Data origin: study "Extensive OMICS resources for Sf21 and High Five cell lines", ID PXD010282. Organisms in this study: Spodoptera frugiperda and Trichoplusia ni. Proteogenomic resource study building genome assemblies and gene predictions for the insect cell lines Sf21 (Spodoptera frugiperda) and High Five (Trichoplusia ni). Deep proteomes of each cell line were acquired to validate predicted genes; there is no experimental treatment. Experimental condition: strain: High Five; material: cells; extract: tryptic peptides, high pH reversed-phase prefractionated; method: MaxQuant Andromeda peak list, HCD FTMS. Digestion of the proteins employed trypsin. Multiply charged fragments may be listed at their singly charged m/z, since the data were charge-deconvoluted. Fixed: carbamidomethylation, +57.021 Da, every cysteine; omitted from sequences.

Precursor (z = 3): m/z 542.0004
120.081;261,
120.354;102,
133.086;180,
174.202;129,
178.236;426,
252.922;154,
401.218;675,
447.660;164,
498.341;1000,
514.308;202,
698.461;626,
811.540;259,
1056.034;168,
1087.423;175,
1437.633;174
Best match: M[+15.9949]VPVLGSLLSLPIIR
Probability correct: 0.60
Could also be: none
What each peak is:
120.081;261 = none,
120.354;102 = none,
133.086;180 = none,
174.202;129 = none,
178.236;426 = none,
252.922;154 = none,
401.218;675 = none,
447.660;164 = none,
498.341;1000 = y4,
514.308;202 = none,
698.461;626 = y6,
811.540;259 = y7,
1056.034;168 = none,
1087.423;175 = none,
1437.633;174 = none